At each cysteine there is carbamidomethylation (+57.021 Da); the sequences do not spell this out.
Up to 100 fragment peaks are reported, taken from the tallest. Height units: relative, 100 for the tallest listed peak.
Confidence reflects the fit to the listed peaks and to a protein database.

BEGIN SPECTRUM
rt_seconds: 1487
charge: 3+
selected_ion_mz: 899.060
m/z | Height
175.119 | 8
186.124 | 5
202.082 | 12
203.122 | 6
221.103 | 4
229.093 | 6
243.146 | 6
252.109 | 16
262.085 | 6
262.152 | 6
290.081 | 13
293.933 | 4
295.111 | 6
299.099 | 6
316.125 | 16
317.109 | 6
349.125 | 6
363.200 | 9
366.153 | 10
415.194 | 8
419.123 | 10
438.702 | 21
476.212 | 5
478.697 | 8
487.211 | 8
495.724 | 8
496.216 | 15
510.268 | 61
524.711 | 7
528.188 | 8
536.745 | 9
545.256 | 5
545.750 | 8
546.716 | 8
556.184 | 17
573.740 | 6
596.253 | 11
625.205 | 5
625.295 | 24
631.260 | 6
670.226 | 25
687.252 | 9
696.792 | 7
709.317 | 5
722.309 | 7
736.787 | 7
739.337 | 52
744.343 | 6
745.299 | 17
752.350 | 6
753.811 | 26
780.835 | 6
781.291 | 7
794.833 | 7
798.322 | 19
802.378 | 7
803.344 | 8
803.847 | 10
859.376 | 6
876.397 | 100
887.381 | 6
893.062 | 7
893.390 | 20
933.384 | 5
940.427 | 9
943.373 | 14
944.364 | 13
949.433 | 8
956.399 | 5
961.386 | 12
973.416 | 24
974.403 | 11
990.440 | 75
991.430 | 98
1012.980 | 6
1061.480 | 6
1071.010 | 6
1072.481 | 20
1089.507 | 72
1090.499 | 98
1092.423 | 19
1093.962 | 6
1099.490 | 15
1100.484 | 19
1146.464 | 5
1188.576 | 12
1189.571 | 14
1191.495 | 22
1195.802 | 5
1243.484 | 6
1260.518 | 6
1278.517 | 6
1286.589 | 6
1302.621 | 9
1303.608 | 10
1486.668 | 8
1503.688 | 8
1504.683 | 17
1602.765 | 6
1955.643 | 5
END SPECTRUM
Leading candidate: CEEHNKYMVSNNVVN[Deamidated]HNDFTSR 80%; else CEEHNKYMVSNNVVNHNDFTSR selected as M+1 15%
Either deamidation, or the instrument picked a heavier isotope.
Protein match: Allergen V5/Tpx-1 family protein (Fjoh_4541, A5FB75) | Organism: Flavobacterium johnsoniae | Neutral mass: 2694.158 Da
Fragment ions (top candidate):
y1+ +R 175.119
y2+ +S 262.152
y3+ +T 363.200
y4+ +F 510.268
y5+ +D 625.295
y6+ +N 739.337
y7+ +H 876.397
y7++ 438.702
y8+ +N[Deamidated] 991.430
y8++ 496.216
y9+ +V 1090.499
y9++ 545.750
y10+ +V 1189.571
y11+ +N 1303.608
y13+ +SN 1504.683
y14++ +V 802.378
y16++ +YM 949.433
b2+ +CE 290.081
b3+ +E 419.123
b4+ +H 556.184
b5+ +N 670.226
b6+ +K 798.322
b7+ +Y 961.386
b8+ +M 1092.423
b8++ 546.716
b9+ +V 1191.495
b9++ 596.253
b10+ +S 1278.517
b11++ +N 696.792
b12++ +N 753.811
b13++ +V 803.344
y6-NH3+ 722.309
y7-NH3+ 859.376
y8-H2O+ 973.416
y8-NH3+ 974.403
y8-H2O++ 487.211
y9-H2O+ 1072.481
y9-H2O++ 536.745
y11-NH3+ 1286.589
y13-H2O+ 1486.668
y16-H2O++ 940.427
b6-NH3+ 781.291
b7-H2O+ 943.373
b7-NH3+ 944.364
b10-H2O+ 1260.518
b10-NH3++ 631.260
b12-NH3++ 745.299
b13-NH3++ 794.833
a2+ 262.085
a4+ 528.188
a7+ 933.384
precursor-H2O+++ 893.062
precursor-NH3+++ 893.390
internal SN 202.082
internal NN 229.093
internal NK 243.146
internal HN 252.109
internal YM 295.111
internal SNN 316.125
internal VSNN 415.194
b13++ isotope 803.847

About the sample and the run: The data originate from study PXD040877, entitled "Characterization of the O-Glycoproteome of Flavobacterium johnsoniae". Source species: Flavobacterium johnsoniae UW101. The sample: strain: UW101; extract: SDS-PAGE gel bands, trypsin digest. Protein cleavage by trypsin. What were the spectra measured on? Orbitrap Fusion Lumos.